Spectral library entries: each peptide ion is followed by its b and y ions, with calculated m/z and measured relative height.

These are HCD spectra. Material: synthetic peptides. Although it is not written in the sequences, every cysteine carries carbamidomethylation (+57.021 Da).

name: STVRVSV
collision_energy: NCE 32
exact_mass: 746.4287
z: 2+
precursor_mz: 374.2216
mz: [118.0863,189.0870,205.1183,444.2565,460.2878,543.3250,559.3562,630.3569,660.4039]
I: [16,15,14,19,48,10,100,8,22]
annotation: ["y1","b2","y2","b4","y4","b5","y5","b6","y6"]

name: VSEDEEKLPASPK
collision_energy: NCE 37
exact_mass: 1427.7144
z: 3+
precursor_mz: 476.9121
mz: [147.1128,187.1077,244.1656,250.1474,331.1976,402.2347,499.2875,499.7795,557.2930,612.3715,621.8143,665.3303,740.4665,869.5091,998.5517,1113.5786]
I: [16,10,83,5,28,7,100,3,11,30,5,22,17,14,6,11]
annotation: ["y1","b2","y2","y5++","y3","y4","y5","y9++","y10++","y6","y11++","y12++","y7","y8","y9","y10"]

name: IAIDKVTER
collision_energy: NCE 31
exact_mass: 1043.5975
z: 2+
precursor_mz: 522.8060
mz: [175.1190,185.1284,298.2125,304.1616,316.6899,374.2034,405.2092,413.2395,430.7455,466.2640,504.2776,541.3344,632.3726,640.4028,747.3995,860.4836,931.5208]
I: [16,41,4,4,11,12,16,11,64,100,29,2,27,4,52,36,16]
annotation: ["y1","b2","b3","y2","y5++","y6++","y3","b4","y7++","y8++","y4","b5","y5","b6","y6","y7","y8"]

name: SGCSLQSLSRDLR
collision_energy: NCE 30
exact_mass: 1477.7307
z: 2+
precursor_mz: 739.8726
mz: [175.1190,288.2030,305.0914,846.4792,1191.5422,1304.6263]
I: [12,100,2,2,77,3]
annotation: ["y1","y2","b3","y7","b11","b12"]

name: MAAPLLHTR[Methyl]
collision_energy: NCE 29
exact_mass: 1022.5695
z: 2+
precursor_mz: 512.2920
mz: [189.1346,203.0849,270.6663,274.1220,290.1823,327.2083,375.7347,411.2532,427.2412,446.7718,540.3253,653.4093,750.4621,821.4992,892.5363]
I: [5,43,2,21,4,4,100,37,20,5,23,14,71,20,13]
annotation: ["y1","b2","y4++","b3","y2","y5++","y6++","y7++","y3","y8++","y4","y5","y6","y7","y8"]

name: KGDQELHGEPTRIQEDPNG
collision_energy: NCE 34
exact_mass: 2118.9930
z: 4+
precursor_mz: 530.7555
mz: [186.1237,190.0822,287.1350,301.1506,404.7010,429.2092,433.2118,450.2250,487.9197,497.7331,530.6059,546.2595,558.2518,573.6201,596.7833,607.2905,611.9624,671.3359,674.8339,731.3759,795.4052,808.3948,917.4399,994.4589]
I: [10,10,12,17,54,4,48,19,8,71,38,6,17,25,4,6,100,38,6,15,6,8,19,6]
annotation: ["b2","y2","y3","b3","b7++","b4","b8++","b12+++","b13+++","b9++","b14+++","b10++","b5","b15+++","b11++","y16+++","b16+++","b6","b12++","b13++","b14++","b7","b16++","b9"]

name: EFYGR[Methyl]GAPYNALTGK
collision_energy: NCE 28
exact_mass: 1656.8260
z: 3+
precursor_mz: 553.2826
mz: [147.1128,204.1343,277.1183,305.1819,418.2660,432.2347,489.3031,581.3224,603.3461,609.8331,691.3647,764.8990,766.4094,795.3784,863.4622]
I: [4,16,7,34,25,65,27,3,62,45,100,10,43,11,76]
annotation: ["y1","y2","b2","y3","y4","y8++","y5","y11++","y6","y12++","y13++","y14++","y7","b7","y8"]